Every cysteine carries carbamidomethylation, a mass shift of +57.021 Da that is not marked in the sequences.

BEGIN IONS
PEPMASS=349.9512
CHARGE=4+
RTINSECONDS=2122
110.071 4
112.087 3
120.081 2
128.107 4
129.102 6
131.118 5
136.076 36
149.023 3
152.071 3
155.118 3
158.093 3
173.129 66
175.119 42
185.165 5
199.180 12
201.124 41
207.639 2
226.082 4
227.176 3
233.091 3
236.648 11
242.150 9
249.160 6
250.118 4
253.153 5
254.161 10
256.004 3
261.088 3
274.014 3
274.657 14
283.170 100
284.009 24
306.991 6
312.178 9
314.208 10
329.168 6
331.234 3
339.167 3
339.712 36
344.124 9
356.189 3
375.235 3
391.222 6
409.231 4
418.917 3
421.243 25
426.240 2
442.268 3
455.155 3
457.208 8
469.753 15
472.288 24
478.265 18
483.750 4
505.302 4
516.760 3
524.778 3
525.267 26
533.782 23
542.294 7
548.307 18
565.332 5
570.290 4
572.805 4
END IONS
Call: TVLQNYLPRHR
Chance of being right: 99%
Other contenders: nothing close
Theoretical neutral mass: 1395.7735 Da; Matched intensity: 68%; Bond coverage: 8 of 10; Organism: Homo sapiens; Order taken from the database: T1-V2, P8-R9
Peak assignments: 110.071 -> imm. H, 112.087 -> imm. R-17, 136.076 -> imm. Y, 158.093 -> y(1)-17, 173.129 -> a(2), 175.119 -> y(1), 201.124 -> b(2), 242.150 -> LQ internal, 254.161 -> PR internal, 274.657 -> y(4)-17^2, 283.170 -> y(4)^2, 312.178 -> y(2), 314.208 -> b(3), 339.712 -> y(5)^2, 391.222 -> PRH internal, 421.243 -> y(6)^2, 442.268 -> b(4), 469.753 -> y(7)-17^2, 478.265 -> y(7)^2, 533.782 -> y(8)-17^2, 542.294 -> y(8)^2, 548.307 -> y(4)-17, 565.332 -> y(4)

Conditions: Sample species: Homo sapiens. The protein sample was treated with trypsin for digestion. Spectra were acquired by HCD fragmentation.